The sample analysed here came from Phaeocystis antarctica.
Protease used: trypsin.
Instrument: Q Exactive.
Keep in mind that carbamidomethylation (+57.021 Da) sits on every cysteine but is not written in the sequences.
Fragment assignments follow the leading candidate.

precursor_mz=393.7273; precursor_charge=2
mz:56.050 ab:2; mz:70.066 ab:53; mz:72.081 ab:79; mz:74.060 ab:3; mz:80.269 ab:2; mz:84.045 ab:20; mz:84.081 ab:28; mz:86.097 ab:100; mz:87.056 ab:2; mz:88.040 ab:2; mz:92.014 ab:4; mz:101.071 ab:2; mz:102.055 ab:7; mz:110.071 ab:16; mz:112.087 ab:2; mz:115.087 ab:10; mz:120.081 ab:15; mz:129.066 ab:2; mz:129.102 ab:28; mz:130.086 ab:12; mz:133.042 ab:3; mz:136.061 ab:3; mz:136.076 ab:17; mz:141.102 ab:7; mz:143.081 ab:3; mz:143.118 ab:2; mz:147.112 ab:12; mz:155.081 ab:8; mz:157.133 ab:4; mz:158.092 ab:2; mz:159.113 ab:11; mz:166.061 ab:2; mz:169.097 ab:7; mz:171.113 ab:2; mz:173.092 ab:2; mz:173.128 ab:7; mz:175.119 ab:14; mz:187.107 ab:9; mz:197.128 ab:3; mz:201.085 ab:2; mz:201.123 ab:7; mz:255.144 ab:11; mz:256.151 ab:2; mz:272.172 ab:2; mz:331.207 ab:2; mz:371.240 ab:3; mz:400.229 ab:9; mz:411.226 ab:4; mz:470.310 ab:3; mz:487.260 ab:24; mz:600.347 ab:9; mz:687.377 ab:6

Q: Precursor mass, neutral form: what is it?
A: The calculation (m/z − 1.00728) × 2 returns 785.440 Da.

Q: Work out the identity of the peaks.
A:
175.119 → y1
272.172 → y2
400.229 → y4
487.260 → y5
600.347 → y6
687.377 → y7
187.107 → b2
158.092 → y1-NH3
255.144 → y2-NH3
169.097 → b2-H2O
159.113 → a2
101.071 → internal GA-CO
129.066 → internal GA
173.128 → internal SL-CO
201.123 → internal SL
70.066 → Imm-P
72.081 → Imm-V
86.097 → Imm-L/I
112.087 → Imm-R-NH3

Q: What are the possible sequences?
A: VSLSGAPR - 0.99